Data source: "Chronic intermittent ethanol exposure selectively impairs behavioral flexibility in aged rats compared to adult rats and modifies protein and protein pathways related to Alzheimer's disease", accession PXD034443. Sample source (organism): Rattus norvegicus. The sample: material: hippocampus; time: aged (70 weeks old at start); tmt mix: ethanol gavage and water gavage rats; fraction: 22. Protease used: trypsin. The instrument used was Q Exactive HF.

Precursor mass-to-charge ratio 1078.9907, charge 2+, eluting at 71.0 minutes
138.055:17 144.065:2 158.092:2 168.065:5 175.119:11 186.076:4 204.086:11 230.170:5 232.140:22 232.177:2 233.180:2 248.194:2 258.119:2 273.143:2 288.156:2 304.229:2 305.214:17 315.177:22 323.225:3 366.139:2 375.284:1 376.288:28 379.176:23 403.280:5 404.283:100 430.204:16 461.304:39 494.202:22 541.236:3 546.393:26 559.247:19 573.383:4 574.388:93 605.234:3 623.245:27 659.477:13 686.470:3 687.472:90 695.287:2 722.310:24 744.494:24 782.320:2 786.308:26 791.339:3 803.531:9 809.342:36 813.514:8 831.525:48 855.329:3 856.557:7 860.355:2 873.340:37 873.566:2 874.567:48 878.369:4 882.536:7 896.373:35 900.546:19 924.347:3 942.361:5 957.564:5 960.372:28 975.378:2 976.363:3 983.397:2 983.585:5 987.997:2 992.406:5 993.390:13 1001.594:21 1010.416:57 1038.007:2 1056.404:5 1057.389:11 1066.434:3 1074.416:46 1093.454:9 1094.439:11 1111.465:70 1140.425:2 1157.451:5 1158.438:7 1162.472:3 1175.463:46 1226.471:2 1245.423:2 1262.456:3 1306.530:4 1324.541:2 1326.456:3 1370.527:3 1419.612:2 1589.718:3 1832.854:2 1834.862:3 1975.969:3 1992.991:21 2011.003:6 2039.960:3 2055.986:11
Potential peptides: {"[+304.2071]-VGLIGSC[+47.9847]TNSSYEDM[+15.9949]GR": "90%"}
Modified residues: a TMTpro tag on the N-terminus, trioxidation on C7 and oxidation on M15
Elemental formula: C80[13C]7H142N22[15N]2O35S2
Calculated mass: 2155.9686 Da
Matched intensity: 77%
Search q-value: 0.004
Protein match: Aconitate hydratase, mitochondrial (Aco2, Q9ER34)
Species: Rattus norvegicus
What each peak is:
  175.119 y1
  232.140 y2
  379.176 y3
  494.202 y4
  623.245 y5
  786.308 y6
  873.340 y7
  960.372 y8
  1074.416 y9
  1175.463 y10
  1326.456 y11
  404.283 b1
  461.304 b2
  574.388 b3
  687.472 b4
  744.494 b5
  831.525 b6
  158.092 y1-NH3
  315.177 y3-CH4SO
  430.204 y4-CH4SO
  559.247 y5-CH4SO
  605.234 y5-H2O
  722.310 y6-CH4SO
  809.342 y7-CH4SO
  855.329 y7-H2O
  896.373 y8-CH4SO
  942.361 y8-H2O
  1010.416 y9-CH4SO
  1056.404 y9-H2O
  1057.389 y9-NH3
  1111.465 y10-CH4SO
  1157.451 y10-H2O
  1158.438 y10-NH3
  1262.456 y11-CH4SO
  813.514 b6-H2O
  376.288 a1
  546.393 a3
  659.477 a4
  803.531 a6
  305.214 intact tag